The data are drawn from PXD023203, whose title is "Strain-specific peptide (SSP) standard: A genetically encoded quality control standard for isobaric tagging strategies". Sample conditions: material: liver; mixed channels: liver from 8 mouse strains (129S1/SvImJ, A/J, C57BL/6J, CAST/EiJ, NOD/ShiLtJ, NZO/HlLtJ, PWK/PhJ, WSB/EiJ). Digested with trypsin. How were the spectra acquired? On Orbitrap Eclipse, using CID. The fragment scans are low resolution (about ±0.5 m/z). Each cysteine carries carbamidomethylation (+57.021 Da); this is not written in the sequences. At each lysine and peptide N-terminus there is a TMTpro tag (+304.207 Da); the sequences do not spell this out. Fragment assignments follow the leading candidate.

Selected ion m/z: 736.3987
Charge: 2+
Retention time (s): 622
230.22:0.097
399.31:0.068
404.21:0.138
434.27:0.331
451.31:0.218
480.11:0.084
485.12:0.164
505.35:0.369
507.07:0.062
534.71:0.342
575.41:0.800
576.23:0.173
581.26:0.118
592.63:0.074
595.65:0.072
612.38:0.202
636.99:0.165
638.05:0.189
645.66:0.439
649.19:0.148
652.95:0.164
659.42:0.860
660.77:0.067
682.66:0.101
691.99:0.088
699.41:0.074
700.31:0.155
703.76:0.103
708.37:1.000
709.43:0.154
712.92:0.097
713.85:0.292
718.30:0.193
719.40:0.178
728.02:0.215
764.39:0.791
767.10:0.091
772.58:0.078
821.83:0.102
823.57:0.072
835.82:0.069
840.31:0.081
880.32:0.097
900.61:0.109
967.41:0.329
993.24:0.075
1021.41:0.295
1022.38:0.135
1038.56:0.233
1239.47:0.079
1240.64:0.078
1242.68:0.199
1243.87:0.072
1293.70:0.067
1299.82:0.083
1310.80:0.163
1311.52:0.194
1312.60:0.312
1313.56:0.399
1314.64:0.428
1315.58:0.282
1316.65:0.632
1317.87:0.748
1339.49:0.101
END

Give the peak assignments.
y1 at 451.31; y4 at 708.37; y5 at 823.57; y6 at 880.32; y7 at 967.41; y8 at 1038.56; b1 at 434.27; b2 at 505.35; b5 at 764.39; b8 at 1021.41; y4 isotope at 709.43; b8 isotope at 1022.38

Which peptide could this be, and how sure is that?
EASGDAGEK, probability 0.99

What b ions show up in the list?
b1, b2, b5 and b8.

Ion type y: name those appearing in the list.
y1, y4, y5, y6, y7 and y8.

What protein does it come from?
Nucleolar RNA helicase 2 (Ddx21, Q9JIK5), residues 209 to 217.

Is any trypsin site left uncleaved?
Zero missed sites.